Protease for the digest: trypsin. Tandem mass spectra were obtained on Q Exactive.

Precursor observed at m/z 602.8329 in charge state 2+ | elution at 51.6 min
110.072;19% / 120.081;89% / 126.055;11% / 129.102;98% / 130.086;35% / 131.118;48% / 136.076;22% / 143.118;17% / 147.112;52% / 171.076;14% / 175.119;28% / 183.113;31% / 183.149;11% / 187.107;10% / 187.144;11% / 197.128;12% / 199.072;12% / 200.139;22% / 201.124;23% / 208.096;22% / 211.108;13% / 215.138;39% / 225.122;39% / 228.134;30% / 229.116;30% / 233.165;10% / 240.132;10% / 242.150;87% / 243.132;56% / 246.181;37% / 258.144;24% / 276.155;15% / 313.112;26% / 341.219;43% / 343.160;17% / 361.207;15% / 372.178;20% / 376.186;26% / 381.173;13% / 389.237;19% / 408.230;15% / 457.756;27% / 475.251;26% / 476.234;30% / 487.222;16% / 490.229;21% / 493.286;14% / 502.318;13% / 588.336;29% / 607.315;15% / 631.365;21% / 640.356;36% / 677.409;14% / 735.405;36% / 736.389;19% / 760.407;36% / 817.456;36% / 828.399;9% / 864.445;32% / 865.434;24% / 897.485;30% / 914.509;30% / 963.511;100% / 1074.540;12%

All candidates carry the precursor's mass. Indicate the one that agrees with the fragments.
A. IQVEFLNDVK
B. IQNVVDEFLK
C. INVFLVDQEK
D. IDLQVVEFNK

Best fit: A
Matched b and y ions stand at 10 for A, 3 for B, 3 for C and 4 for D.

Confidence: near certain
Ions assigned: 120.081 (imm F), 129.102 (y1-H2O), 130.086 (y1-NH3), 147.112 (y1), 225.122 (b2-NH3), 242.150 (b2), 246.181 (y2), 341.219 (b3), 343.160 (LND internal), 361.207 (y3), 376.186 (VEF internal), 475.251 (y4), 490.229 (FLND internal), 588.336 (y5), 735.405 (y6), 864.445 (y7), 963.511 (y8), 1074.540 (y9-NH3)